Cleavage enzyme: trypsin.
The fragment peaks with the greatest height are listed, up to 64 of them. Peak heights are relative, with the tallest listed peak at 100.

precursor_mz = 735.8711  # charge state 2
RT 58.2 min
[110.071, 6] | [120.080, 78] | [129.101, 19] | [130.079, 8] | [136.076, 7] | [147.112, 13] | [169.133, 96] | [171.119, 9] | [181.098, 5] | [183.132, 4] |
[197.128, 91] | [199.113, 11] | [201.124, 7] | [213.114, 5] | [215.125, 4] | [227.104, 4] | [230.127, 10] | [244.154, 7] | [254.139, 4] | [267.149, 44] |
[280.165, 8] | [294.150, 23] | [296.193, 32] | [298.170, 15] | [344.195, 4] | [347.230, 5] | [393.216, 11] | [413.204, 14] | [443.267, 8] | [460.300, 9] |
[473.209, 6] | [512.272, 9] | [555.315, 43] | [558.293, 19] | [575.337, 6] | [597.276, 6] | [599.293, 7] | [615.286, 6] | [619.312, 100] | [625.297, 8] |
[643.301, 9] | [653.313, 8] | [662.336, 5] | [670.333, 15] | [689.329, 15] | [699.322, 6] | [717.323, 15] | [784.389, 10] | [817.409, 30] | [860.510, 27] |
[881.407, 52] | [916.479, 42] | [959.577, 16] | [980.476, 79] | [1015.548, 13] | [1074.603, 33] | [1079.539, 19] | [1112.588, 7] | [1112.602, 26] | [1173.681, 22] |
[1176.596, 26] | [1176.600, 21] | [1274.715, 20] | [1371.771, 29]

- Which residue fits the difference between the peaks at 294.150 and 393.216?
  Observed 99.066, residue mass 99.068, matched to valine (V).

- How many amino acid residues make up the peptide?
  Residue count: 12.

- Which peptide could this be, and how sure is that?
  FFPVVFDPEVM[Oxidation]K [confident]

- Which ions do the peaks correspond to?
  147.112,y1
294.150,y2
393.216,y3
619.312,y5
881.407,y7
980.476,y8
1079.539,y9
1176.596,y10
662.336,y11^2+
129.101,y1-H2O
555.315,y5-CH4SO
817.409,y7-CH4SO
916.479,y8-CH4SO
1015.548,y9-CH4SO
1112.602,y10-CH4SO
267.149,a2
344.195,int FPV
443.267,int FPVV
473.209,int PEVM[Oxidation]
558.293,int PVVFD
120.080,immonium F

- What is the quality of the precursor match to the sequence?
  Calculation gives m/z 735.8705, hence an error of +0.8 ppm.